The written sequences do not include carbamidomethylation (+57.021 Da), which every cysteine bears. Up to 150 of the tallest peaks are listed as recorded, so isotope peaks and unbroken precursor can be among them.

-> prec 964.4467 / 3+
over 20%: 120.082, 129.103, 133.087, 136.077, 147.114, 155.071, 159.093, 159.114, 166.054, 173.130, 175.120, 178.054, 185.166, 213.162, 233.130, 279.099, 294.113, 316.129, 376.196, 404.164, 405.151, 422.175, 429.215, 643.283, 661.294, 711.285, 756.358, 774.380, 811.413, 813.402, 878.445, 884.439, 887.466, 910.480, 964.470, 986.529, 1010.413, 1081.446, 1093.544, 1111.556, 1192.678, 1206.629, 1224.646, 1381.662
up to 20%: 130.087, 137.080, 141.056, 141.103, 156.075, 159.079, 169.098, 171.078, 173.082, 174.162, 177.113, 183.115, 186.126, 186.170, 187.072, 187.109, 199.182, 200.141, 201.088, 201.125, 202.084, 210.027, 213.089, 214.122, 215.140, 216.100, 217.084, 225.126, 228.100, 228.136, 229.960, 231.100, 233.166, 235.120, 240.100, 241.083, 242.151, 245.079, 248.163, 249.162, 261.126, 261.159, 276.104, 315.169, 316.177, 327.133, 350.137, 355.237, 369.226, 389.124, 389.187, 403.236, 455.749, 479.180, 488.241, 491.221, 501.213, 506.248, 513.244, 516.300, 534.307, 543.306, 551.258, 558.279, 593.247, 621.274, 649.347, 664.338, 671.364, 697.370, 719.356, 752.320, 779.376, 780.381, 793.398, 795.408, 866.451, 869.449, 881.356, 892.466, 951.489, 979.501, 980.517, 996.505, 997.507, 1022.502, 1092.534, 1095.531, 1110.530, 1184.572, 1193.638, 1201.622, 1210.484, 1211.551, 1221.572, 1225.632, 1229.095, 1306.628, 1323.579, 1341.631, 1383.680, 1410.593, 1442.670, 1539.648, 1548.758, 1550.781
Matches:
1. HPVTVYNVSNLQESLEAEEMDEETK	99%
Mods: none
Theoretical neutral mass: 2890.3178 Da
Precursor error: +0.1 ppm
Cleavages seen: 20 of 24
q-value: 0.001
Protein match: Zinc finger FYVE domain-containing protein 1 (ZFYVE1, Q9HBF4)
Location: 116-140
Order not fixed by the main ion series: H1-P2, V3-V5
Annotation:
y1	147.114
y2	248.163
y4	506.248
y5	621.274
y6	752.320
y7	881.356
y8	1010.413
y9	1081.446
y10	1210.484
y11	1323.579
y12	1410.593
y13	1539.648
b2	235.120
b5	534.307
b6	697.370
b7	811.413
b8	910.480
b8^2	455.749
b9	997.507
b10	1111.556
b11	1224.646
y1-H2O	129.103
y1-NH3	130.087
y4-H2O	488.241
b3-H2O	316.177
b5-H2O	516.300
b7-H2O	793.398
b8-H2O	892.466
b9-H2O	979.501
b10-H2O	1093.544
b11-H2O	1206.629
b14-H2O	1550.781
internal-SNL	315.169
immonium Y	136.077
immonium Y+i	137.080

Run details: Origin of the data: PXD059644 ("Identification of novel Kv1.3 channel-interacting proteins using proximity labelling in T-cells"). Origin (species): Homo sapiens. The peptides result from digestion with trypsin. Note that the instrument was Q Exactive. Peaks come from MaxQuant's processed lists, in which most multiply charged fragments are given as 1+.